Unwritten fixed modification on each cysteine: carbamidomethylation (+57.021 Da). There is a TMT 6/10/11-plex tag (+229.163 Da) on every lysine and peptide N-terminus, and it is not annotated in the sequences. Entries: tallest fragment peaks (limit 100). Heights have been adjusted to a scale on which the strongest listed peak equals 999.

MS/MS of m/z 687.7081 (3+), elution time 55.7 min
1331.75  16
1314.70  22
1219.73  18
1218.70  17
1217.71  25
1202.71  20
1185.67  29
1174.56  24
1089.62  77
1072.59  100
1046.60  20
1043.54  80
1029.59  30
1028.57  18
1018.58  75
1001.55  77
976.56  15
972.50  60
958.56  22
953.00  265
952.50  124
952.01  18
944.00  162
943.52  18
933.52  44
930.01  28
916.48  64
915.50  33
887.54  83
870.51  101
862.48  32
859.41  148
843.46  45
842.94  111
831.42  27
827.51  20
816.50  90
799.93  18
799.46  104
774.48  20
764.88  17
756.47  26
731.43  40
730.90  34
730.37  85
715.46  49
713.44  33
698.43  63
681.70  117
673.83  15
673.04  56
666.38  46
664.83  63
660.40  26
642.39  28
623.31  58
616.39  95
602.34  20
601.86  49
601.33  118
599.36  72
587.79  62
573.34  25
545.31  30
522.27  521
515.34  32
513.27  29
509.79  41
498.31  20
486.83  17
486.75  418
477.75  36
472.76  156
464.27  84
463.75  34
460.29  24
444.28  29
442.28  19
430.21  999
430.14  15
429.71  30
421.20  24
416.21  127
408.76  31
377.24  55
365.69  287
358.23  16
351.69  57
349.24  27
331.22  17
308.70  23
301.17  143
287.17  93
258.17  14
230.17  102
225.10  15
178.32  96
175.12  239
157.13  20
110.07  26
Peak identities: 175.12 is y1, 331.22 is y2, 515.34 is y4, 258.17 is y4(2+), 616.39 is y5, 308.70 is y5(2+), 715.46 is y6, 358.23 is y6(2+), 816.50 is y7, 408.76 is y7(2+), 887.54 is y8, 444.28 is y8(2+), 1018.58 is y9, 509.79 is y9(2+), 1089.62 is y10, 545.31 is y10(2+), 1202.71 is y11, 601.86 is y11(2+), 1331.75 is y12, 666.38 is y12(2+), 730.90 is y13(2+), 842.94 is y15(2+), 377.24 is b1, 464.27 is b2, 601.33 is b3, 301.17 is b3(2+), 730.37 is b4, 365.69 is b4(2+), 859.41 is b5, 430.21 is b5(2+), 972.50 is b6, 486.75 is b6(2+), 1043.54 is b7, 522.27 is b7(2+), 587.79 is b8(2+), 623.31 is b9(2+), 673.83 is b10(2+), 944.00 is b15(2+), 498.31 is y4-NH3, 599.36 is y5-NH3, 698.43 is y6-NH3, 870.51 is y8-NH3, 1001.55 is y9-NH3, 1072.59 is y10-NH3, 1185.67 is y11-NH3, 421.20 is b5-H2O(2+), 477.75 is b6-H2O(2+), 513.27 is b7-H2O(2+), 664.83 is b10-H2O(2+), 764.88 is b12-H2O(2+), 349.24 is a1, 573.34 is a3, 831.42 is a5, 681.70 is parent-H2O(3+), 225.10 is int. SH, 442.28 is int. TALR, 110.07 is Imm-H, 230.17 is whole tag
Suggested sequence: FSHEEIAMATVTALRR (high)
Modified residues: only the fixed ones; Monoisotopic mass: 2060.1040 Da; Error: -0.7 ppm; Cleavages seen: 14 of 15

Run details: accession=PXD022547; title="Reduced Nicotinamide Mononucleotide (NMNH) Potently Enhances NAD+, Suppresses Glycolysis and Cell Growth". This one is from Homo sapiens. Experimental condition: material: cultured cells. Proteolysis was carried out with trypsin. Fragmentation by HCD; spectra measured on Orbitrap Fusion Lumos.